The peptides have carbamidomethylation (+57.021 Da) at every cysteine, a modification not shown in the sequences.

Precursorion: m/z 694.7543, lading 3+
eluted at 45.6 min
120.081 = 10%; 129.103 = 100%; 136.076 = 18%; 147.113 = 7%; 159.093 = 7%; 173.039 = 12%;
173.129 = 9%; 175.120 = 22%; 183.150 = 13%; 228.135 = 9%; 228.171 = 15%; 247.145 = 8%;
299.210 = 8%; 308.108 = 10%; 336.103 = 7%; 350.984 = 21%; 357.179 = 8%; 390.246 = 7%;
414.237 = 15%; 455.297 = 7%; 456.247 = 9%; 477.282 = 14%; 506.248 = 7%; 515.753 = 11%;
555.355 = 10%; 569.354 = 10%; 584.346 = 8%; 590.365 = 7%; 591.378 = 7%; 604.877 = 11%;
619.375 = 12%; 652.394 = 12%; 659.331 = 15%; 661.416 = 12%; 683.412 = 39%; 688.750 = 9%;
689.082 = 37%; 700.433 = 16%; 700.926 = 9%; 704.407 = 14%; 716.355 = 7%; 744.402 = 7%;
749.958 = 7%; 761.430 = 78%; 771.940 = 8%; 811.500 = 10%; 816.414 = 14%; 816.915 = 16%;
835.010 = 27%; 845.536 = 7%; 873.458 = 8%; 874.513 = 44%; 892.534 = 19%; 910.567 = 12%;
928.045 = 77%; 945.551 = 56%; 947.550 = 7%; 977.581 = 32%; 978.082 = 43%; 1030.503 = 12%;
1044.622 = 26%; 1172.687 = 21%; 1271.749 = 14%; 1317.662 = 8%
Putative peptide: KVADGLVKVQVALGNISSKR - confident, 99%
Modified residues: none; Theoretical neutral mass: 2081.2321 Da; Precursor error: +4.3 ppm; Matched intensity: 65%; Neutral mass: 2081.241 Da
Peak labels: 761.430 -> y7; 928.045 -> y18++; 945.551 -> y9; 874.513 -> y8; 978.082 -> y19++ isotope; 683.412 -> b7; 689.082 -> prec-NH3+++; 977.581 -> y19++; 835.010 -> y16++; 1044.622 -> y10; 175.120 -> y1; 1172.687 -> y11; 892.534 -> y17++; 700.433 -> y13++; 414.237 -> b4; 228.171 -> b2; 1271.749 -> y12; 704.407 -> y6; 477.282 -> y4; 661.416 -> b13++; 910.567 -> b9; 604.877 -> b12++; 569.354 -> b11++; 811.500 -> b8; 228.135 -> internal-VQ; 688.750 -> prec-H2O+++; 357.179 -> internal-ADGL; 584.346 -> b6; 299.210 -> b3; 455.297 -> internal-VKVQ; 749.958 -> y14++; 390.246 -> y3; 590.365 -> y5; 744.402 -> y7-NH3

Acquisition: This sample is of Homo sapiens origin. The digest was prepared with trypsin. Peptide fragmentation: HCD.